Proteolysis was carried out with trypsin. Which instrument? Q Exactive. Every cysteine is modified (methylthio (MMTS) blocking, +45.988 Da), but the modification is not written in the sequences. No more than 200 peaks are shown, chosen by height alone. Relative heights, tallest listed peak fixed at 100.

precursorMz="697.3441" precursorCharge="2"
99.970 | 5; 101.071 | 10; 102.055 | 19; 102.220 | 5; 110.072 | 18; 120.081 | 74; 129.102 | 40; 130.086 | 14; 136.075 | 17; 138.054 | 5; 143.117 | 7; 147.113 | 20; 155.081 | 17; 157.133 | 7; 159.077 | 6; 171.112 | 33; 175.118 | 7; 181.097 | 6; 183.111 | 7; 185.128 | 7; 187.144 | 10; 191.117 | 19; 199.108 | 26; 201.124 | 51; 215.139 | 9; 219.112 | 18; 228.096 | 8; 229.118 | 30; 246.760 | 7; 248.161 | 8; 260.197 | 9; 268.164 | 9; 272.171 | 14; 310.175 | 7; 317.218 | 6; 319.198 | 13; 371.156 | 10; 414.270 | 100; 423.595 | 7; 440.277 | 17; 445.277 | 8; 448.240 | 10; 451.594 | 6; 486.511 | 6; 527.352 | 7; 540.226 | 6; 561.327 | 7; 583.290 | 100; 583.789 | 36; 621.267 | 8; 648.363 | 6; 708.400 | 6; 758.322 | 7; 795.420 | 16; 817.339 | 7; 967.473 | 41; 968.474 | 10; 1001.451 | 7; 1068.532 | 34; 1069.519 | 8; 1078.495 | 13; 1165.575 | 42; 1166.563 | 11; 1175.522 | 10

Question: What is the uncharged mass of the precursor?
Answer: 1392.674 Da = 2 × (m/z − 1.00728).

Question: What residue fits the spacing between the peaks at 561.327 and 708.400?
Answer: The residue mass of phenylalanine (F) is 147.068, which matches the gap of 147.073.

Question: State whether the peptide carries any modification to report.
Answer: No, none.

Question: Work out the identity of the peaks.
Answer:
147.113	y1 +K
248.161	y2 +T
319.198	y3 +A
448.240	y4 +E
561.327	y5 +L
708.400	y6 +F
795.420	y7 +S
967.473	y9 +GD
1068.532	y10 +T
1165.575	y11 +P
583.290	y11^2
229.118	b2 +VE
129.102	y1-H2O
130.086	y1-NH3
201.124	a2
159.077	TG internal
171.112	PT-CO internal
181.097	PT-H2O internal
199.108	PT internal
371.156	PTGD internal
102.055	imm. E
120.081	imm. F
583.789	y11^2 isotope
968.474	y9 isotope

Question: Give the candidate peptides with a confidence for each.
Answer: VEPTGDSFLEATK (confidence 0.99)

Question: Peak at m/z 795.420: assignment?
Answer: Peak m/z 795.420 -> y7: the last 7 residues (SFLEATK), charge 1+.

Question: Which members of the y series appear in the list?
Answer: y1, y2, y3, y4, y5, y6, y7, y9, y10 and y11.

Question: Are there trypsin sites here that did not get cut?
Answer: The peptide contains none.